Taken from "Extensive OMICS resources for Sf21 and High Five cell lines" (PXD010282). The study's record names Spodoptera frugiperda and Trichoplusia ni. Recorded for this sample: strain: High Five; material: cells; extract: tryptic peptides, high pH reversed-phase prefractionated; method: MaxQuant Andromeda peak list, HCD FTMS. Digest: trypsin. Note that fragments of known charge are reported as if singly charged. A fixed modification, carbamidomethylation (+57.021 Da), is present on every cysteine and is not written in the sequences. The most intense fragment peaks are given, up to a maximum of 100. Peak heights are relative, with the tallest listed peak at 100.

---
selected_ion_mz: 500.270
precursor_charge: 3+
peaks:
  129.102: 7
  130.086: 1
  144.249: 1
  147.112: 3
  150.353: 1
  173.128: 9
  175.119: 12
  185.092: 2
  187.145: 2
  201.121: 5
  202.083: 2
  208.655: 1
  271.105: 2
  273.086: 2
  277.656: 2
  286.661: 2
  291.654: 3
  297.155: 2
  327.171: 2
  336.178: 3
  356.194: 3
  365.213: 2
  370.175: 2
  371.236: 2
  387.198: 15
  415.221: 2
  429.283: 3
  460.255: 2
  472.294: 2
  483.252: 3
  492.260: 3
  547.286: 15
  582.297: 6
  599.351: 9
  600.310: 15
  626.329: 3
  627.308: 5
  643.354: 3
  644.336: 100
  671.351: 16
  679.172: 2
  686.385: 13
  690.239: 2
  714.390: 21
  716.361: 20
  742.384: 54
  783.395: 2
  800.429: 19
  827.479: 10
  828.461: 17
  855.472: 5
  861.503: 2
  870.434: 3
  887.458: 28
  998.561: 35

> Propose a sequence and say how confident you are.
{"RDINTAALPSSPTR": "99%"}

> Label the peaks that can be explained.
175.119 y1; 185.092 PS internal; 291.654 b5-H2O^2; 327.171 b6-H2O^2; 336.178 b6^2; 356.194 y3-NH3; 460.255 y4; 492.260 y10-NH3^2; 547.286 y5; 582.297 b5-H2O; 600.310 b5; 626.329 y6-H2O; 627.308 y6-NH3; 643.354 a6; 644.336 y6; 671.351 b6; 714.390 a7; 742.384 b7; 827.479 a8; 828.461 y8; 855.472 b8